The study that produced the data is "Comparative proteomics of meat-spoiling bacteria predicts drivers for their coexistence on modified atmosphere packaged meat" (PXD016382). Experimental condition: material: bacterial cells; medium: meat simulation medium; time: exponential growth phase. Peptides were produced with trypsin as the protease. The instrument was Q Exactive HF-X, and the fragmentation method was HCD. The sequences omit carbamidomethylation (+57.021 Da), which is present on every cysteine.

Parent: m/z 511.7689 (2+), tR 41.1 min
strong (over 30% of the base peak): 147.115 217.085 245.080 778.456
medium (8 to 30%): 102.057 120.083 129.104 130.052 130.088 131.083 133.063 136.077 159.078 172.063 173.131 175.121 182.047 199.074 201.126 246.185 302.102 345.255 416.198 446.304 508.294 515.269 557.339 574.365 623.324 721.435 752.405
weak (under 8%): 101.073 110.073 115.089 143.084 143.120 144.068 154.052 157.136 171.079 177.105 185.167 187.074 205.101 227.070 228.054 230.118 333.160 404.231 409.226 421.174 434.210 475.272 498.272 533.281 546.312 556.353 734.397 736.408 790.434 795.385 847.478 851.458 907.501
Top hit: N[Deamidated]EGFQTVVK (0.98)
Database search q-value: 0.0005
Protein's organism: Brochothrix thermosphacta
Neutral mass: 1021.523 Da
Ion assignments:
a2	217.09
y7	778.46
b2	245.08
y1	147.12
imm. F	120.08
y1-H2O	129.10
y5	574.37
y2	246.19
imm. E	102.06
y1-NH3	130.09
y4	446.30
b3	302.10
y6	721.44
int TV-CO	173.13
y5-NH3	557.34
y3	345.26
int TV	201.13
int EG-CO	159.08
int GFQT	434.21
b2-NH3	228.05
int GF-CO	177.11
imm. Q	101.07
y8	907.50
y5-H2O	556.35
int GFQ	333.16
int EG	187.07
int GF	205.10
b2-H2O	227.07
int QT	230.12